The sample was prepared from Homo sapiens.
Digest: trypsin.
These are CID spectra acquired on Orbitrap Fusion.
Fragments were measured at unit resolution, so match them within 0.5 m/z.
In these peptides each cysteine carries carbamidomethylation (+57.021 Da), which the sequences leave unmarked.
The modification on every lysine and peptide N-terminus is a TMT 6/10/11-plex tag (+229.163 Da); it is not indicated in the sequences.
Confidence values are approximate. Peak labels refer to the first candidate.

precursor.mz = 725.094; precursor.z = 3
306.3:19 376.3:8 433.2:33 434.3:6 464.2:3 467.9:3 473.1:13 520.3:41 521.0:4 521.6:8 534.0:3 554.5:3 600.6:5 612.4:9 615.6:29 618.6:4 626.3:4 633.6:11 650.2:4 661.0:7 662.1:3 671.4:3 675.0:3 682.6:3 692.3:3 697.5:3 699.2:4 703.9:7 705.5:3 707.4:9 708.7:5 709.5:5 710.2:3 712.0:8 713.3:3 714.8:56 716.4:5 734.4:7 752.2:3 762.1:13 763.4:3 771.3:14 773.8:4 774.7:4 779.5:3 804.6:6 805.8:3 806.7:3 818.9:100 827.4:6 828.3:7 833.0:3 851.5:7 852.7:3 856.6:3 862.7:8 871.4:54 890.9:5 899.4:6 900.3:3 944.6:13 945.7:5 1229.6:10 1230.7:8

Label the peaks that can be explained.
376.3 -> y1, 433.2 -> y2, 520.3 -> y3, 944.6 -> y7, 473.1 -> y7 2+, 554.5 -> y8 2+, 851.5 -> b5, 1229.6 -> b8, 615.6 -> b8 2+, 771.3 -> b11 2+, 827.4 -> b12 2+, 871.4 -> b13 2+, 716.4 -> y5-H2O, 762.1 -> b11-H2O 2+, 818.9 -> b12-H2O 2+ or b12-NH3 2+, 434.3 -> y2 isotope, 852.7 -> b5 isotope, 945.7 -> y7 isotope, 1230.7 -> b8 isotope

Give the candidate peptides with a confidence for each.
YIVFVTNYPLTISGK
How sure: 0.99

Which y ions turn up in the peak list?
y1, y2, y3, y7 and y8.

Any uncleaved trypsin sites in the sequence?
None.